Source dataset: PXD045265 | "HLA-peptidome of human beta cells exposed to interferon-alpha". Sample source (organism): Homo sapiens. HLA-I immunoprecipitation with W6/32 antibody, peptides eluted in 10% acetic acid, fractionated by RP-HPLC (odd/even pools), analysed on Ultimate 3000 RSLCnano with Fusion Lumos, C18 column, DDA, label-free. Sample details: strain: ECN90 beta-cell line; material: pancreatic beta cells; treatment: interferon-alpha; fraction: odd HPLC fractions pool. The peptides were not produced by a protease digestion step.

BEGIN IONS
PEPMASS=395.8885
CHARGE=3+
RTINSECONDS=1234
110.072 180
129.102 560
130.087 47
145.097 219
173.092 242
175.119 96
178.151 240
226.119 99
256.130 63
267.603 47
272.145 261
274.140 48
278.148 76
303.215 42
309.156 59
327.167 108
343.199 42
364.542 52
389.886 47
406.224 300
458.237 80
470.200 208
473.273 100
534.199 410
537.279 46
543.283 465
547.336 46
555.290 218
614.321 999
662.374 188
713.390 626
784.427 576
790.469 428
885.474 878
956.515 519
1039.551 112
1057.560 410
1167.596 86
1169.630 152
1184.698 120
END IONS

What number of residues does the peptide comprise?
The peptide has 11 residues.

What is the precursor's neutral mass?
1184.644 Da, the result of (m/z minus 1.00728) times 3.

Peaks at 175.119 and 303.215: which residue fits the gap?
They sit 128.096 apart, and that matches lysine (K) (residue mass 128.095).

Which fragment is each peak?
immonium H = 110.072, int TA-CO = 145.097, int TA = 173.092, y1 = 175.119, int TAT-H2O = 256.130, y4++ = 272.145, int TAT = 274.140, y2 = 303.215, int ATAV = 343.199, prec-H2O+++ = 389.886, y3 = 406.224, b5 = 473.273, y4 = 543.283, y5 = 614.321, y6 = 713.390, y7 = 784.427, y8 = 885.474, y9 = 956.515, y10-H2O = 1039.551, y10 = 1057.560

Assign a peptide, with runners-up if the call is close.
KTATAVAHCKR
Confidence: 99%
Could also be: nothing close

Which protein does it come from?
Small ribosomal subunit protein uS9 (RPS16, P62249), residues 17 to 27.